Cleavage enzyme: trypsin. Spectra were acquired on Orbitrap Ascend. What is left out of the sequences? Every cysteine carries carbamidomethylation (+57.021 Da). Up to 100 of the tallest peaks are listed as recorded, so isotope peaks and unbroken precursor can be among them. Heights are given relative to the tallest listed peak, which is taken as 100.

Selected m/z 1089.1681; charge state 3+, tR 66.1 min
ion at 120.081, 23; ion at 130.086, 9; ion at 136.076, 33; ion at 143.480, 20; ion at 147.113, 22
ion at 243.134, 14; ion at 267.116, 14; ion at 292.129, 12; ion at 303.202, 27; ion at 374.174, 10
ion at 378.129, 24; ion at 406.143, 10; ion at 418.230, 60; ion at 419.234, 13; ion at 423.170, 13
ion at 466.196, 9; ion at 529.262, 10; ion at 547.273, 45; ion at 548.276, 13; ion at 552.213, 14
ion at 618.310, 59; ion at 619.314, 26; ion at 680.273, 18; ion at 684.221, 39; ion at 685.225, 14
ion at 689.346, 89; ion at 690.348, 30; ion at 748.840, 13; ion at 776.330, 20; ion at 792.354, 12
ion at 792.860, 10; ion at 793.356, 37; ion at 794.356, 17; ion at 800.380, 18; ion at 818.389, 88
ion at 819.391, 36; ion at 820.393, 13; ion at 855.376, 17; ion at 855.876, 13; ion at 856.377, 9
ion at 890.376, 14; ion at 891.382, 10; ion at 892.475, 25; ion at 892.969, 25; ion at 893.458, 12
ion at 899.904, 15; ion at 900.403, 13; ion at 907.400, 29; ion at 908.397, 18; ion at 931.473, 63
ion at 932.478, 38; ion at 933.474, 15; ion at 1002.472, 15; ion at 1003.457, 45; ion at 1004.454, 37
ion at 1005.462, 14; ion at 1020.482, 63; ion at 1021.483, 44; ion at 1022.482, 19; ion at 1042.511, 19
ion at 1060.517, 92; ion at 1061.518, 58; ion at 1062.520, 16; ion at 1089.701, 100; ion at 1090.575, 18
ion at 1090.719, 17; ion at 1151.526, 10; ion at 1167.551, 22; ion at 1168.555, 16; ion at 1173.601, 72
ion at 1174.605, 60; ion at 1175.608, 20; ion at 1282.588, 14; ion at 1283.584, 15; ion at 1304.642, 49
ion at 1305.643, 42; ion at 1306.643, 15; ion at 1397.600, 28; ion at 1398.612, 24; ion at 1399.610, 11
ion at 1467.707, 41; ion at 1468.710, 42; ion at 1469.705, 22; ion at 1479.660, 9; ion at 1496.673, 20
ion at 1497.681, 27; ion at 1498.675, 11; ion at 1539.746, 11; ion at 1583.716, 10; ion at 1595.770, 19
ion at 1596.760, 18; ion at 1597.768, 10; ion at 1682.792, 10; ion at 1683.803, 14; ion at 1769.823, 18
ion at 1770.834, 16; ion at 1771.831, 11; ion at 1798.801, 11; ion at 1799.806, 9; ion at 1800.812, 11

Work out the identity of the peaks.
  1060.517 y10
  689.346 y7
  818.389 y8
  1173.601 y11
  1020.482 b8
  931.473 y9
  1174.605 y11 iso1
  418.230 y4
  618.310 y6
  1061.518 y10 iso1
  1304.642 y12
  1003.457 b8-NH3
  547.273 y5
  1021.483 b8 iso1
  1305.643 y12 iso1
  1468.710 y13 iso1
  1467.707 y13
  932.478 y9 iso1
  1004.454 b8-NH3 iso1
  793.356 b6
  819.391 y8 iso1
  136.076 imm. Y
  690.348 y7 iso1
  907.400 b7
  1397.600 b11
  1497.681 b12 iso1
  303.202 y3
  619.314 y6 iso1
  1398.612 b11 iso1
  378.129 FDD internal
  120.081 imm. F
  147.113 y1
  1469.705 y13 iso2
  1167.551 b9
  776.330 b6-NH3
  1175.608 y11 iso2
  1496.673 b12
  1042.511 y10-H2O
  1595.770 y15
  1022.482 b8 iso2
  1769.823 y17
  800.380 y8-H2O
  1596.760 y15 iso1
  680.273 b5
  908.397 b7 iso1
  794.356 b6 iso1
  1168.555 b9 iso1
  1062.520 y10 iso2
  1770.834 y17 iso1
  933.474 y9 iso2
  1002.472 b8-H2O
  1283.584 b10 iso1
  1306.643 y12 iso2
  243.134 LE internal
  552.213 b4
  890.376 b7-NH3
  1282.588 b10
  1005.462 b8-NH3 iso2
  1683.803 y16 iso1
  548.276 y5 iso1
  423.170 b3
  419.234 y4 iso1
  820.393 y8 iso2
  292.129 b2
  1498.675 b12 iso2
  1399.610 b11 iso2
  1798.801 b16
  1771.831 y17 iso2
  1800.812 b16 iso2
  891.382 b7-NH3 iso1
  529.262 y5-H2O
  406.143 b3-NH3
  1597.768 y15 iso2
  1583.716 b13
  374.174 MLE internal
  1682.792 y16
  130.086 y1-NH3
  1479.660 b12-NH3
  1799.806 b16 iso1

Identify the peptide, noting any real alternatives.
QYMEQLNIFDDVSSGAYMLELEAAEN(+0.98)GVK 0.99